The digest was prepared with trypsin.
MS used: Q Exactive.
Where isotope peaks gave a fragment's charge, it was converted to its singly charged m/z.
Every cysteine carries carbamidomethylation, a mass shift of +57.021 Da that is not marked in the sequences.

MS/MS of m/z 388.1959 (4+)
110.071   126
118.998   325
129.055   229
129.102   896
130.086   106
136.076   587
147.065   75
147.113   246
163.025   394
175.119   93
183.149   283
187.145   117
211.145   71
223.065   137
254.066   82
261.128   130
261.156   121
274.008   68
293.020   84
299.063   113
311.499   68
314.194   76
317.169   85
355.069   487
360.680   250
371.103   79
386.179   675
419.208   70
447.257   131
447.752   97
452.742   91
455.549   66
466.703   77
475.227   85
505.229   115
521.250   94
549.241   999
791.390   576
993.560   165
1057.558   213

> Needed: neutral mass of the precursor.
Applying (m/z − 1.00728) × 4 yields 1548.754 Da.

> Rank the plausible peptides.
NRDYPLASKDENK - 99%

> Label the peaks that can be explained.
b4 at 549.241 | y1-H2O at 129.102 | b3 at 386.179 | Imm-Y at 136.076 | y7 at 791.390 | int PL-CO at 183.149 | y6(2+) at 360.680 | y1 at 147.113 | y2 at 261.156 | y4 at 505.229 | y1-NH3 at 130.086 | a4 at 521.250 | y8(2+) at 452.742 | int PL at 211.145

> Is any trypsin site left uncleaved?
2 found, after R2 and K9.

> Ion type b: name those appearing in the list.
b3 and b4.

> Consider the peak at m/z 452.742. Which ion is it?
The peak at m/z 452.742 is y8(2+): the last 8 residues (LASKDENK), charge 2+.